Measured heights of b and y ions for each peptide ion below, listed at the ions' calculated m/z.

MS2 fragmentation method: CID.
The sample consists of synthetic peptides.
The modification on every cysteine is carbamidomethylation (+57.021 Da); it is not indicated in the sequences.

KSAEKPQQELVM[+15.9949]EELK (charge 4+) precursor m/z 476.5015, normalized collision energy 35
147.113 1 = y1
195.123 1 = y3++
214.459 1 = b6+++
216.134 1 = b2
257.145 1 = b7+++
259.645 1 = y4++
260.197 2 = y2
287.171 1 = b3
321.184 1 = b6++
333.162 14 = y5++
342.845 1 = b9+++
380.540 6 = b10+++
382.697 9 = y6++
385.214 1 = b7++
389.239 2 = y3
413.563 12 = b11+++
416.214 2 = b4
439.239 2 = y7++
449.243 2 = b8++
462.575 26 = b12+++
496.597 1 = y12+++
505.589 4 = b13+++
513.764 27 = b9++
518.282 16 = y4
539.612 2 = y13+++
544.309 1 = b5
548.603 4 = b14+++
563.291 1 = y14+++
567.789 1 = y9++
570.306 100 = b10++
586.298 6 = b15+++
592.301 3 = y15+++
619.841 32 = b11++
631.818 1 = y10++
641.362 1 = b6
665.317 50 = y5
680.345 1 = y11++
693.358 3 = b12++
744.392 1 = y12++
757.880 1 = b13++
764.386 5 = y6
769.420 1 = b7
808.914 1 = y13++
822.401 3 = b14++
844.432 1 = y14++
877.470 1 = y7
887.948 1 = y15++
897.479 1 = b8
1006.513 1 = y8

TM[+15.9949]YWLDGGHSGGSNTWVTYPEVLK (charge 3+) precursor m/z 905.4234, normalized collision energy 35
260.197 2 = y2
359.265 3 = y3
412.154 6 = b3
488.308 3 = y4
539.227 2 = b9++
567.813 3 = y9++
582.743 4 = b10++
585.361 31 = y5
598.233 12 = b4
611.253 3 = b11++
618.337 5 = y10++
639.764 3 = b12++
675.359 5 = y11++
683.280 5 = b13++
711.317 13 = b5
718.875 1 = y12++
740.302 21 = b14++
747.385 8 = y13++
748.424 35 = y6
775.896 14 = y14++
790.825 21 = b15++
819.412 24 = y15++
826.344 26 = b6
849.472 100 = y7
883.365 30 = b7
883.865 77 = b16++
887.942 39 = y16++
916.452 17 = y17++
933.399 23 = b17++
940.387 3 = b8
944.963 10 = y18++
948.540 72 = y8
983.923 18 = b18++
1002.477 29 = y19++
1059.019 46 = y20++
1065.455 16 = b19++
1077.446 4 = b9
1113.981 5 = b20++
1134.619 30 = y9
1152.058 36 = y21++
1164.478 10 = b10
1178.502 4 = b21++
1221.499 25 = b11
1228.037 6 = b22++
1233.590 78 = y22++
1235.667 17 = y10
1278.521 3 = b12
1349.710 3 = y11
1365.553 4 = b13
1436.742 2 = y12
1479.596 5 = b14
1493.763 2 = y13
1550.785 1 = y14
1580.643 4 = b15
1637.817 7 = y15

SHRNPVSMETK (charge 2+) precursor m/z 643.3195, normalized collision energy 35
225.098 4 = b2
248.160 29 = y2
298.141 2 = y5++
346.185 2 = b6++
377.203 5 = y3
381.199 12 = b3
389.701 5 = b7++
396.202 1 = y7++
453.223 1 = y8++
455.222 14 = b8++
495.242 22 = b4
508.244 15 = y4
519.743 49 = b9++
531.274 8 = y9++
570.267 59 = b10++
592.295 6 = b5
595.276 41 = y5
599.803 26 = y10++
691.363 56 = b6
694.344 2 = y6
778.395 8 = b7
791.397 21 = y7
905.440 13 = y8
909.436 29 = b8
1038.479 100 = b9
1061.541 8 = y9
1139.526 23 = b10